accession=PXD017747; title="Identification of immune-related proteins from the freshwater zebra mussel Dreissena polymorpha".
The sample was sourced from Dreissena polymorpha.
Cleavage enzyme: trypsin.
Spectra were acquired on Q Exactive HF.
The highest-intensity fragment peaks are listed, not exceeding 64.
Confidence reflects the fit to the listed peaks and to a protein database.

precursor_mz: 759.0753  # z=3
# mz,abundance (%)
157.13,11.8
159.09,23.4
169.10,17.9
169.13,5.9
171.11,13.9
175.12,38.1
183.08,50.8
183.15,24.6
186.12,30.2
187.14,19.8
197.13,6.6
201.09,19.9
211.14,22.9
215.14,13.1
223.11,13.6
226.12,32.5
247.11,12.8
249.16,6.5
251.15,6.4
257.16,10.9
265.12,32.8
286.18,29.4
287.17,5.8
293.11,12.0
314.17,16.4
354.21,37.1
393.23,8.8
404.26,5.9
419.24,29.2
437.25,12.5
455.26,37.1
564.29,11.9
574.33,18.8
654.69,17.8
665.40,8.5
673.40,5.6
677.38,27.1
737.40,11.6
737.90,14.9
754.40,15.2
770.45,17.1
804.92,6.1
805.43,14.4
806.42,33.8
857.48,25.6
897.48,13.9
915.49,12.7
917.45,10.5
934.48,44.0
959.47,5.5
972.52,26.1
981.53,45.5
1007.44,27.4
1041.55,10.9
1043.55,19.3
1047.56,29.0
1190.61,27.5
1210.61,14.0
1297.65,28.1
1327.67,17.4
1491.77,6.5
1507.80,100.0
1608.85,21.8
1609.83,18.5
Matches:
* (ac)-SAIPAGKTPISYLQELC(cam)TKR (prob. 0.99)
PTMs: acetylation on the N-terminus and carbamidomethylation on C17
Chemical formula: C100H167N27O31S
Theoretical neutral mass: 2274.2042 Da
Mass error: -0.1 ppm
Backbone bonds with an ion: 14 of 19
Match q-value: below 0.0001
Measured neutral mass: 2274.204 Da
What each peak is: 175.12 (y1) | 404.26 (y3) | 564.29 (y4) | 677.38 (y5) | 806.42 (y6) | 934.48 (y7) | 1047.56 (y8) | 1210.61 (y9) | 1297.65 (y10) | 1507.80 (y12) | 754.40 (y12++) | 1608.85 (y13) | 804.92 (y13++) | 897.48 (y15++) | 981.53 (y17++) | 654.69 (y17+++) | 201.09 (b2) | 314.17 (b3) | 917.45 (y7-NH3) | 972.52 (y17-H2O++) | 183.08 (b2-H2O) | 286.18 (a3) | 169.10 (int PA) | 183.15 (int IP-CO) | 186.12 (int GK) | 211.14 (int IP) | 226.12 (int PAG) | 257.16 (int AGK) | 354.21 (int PAGK) | 455.26 (int PAGKT)
Apparently also in the isolation window: EYMGGWNLHFADSPVTINAR, charge 3, m/z 760.03; its peaks: 293.11 (b2) | 574.33 (y5) | 673.40 (y6) | 770.45 (y7) | 857.48 (y8) | 1043.55 (y10) | 1190.61 (y11) | 1327.67 (y12)